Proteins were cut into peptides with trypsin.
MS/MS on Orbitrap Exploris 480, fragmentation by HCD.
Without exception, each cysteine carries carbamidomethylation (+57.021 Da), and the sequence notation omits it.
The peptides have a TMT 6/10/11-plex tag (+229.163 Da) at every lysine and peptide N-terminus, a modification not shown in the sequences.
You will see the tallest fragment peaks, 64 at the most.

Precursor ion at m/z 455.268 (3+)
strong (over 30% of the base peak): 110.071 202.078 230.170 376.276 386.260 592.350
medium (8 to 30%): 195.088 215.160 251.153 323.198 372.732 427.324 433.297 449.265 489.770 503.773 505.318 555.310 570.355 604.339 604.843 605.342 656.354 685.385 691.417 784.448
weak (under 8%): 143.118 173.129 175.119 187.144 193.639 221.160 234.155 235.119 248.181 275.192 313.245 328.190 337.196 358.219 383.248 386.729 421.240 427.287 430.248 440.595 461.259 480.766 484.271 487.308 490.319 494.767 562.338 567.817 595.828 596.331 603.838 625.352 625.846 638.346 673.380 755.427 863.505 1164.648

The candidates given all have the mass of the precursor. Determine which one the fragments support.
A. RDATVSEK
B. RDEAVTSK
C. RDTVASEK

Which one? A, RDATVSEK.

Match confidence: 0.99
Annotation:
y1 +K 376.276
y2 +E 505.318
y3 +S 592.350
y4 +V 691.417
y6 +AT 863.505
y7++ +D 489.770
b1++ +R 193.639
b2++ +D 251.153
b4 +AT 673.380
b4++ 337.196
b5++ +V 386.729
b6++ +S 430.248
b7++ +E 494.767
y2-H2O 487.308
y7-H2O++ 480.766
b2-NH3 484.271
b3-NH3 555.310
b4-NH3 656.354
b4-H2O++ 328.190
b5-NH3 755.427
b6-H2O++ 421.240
precursor-H2O+++ 449.265
whole tag 230.170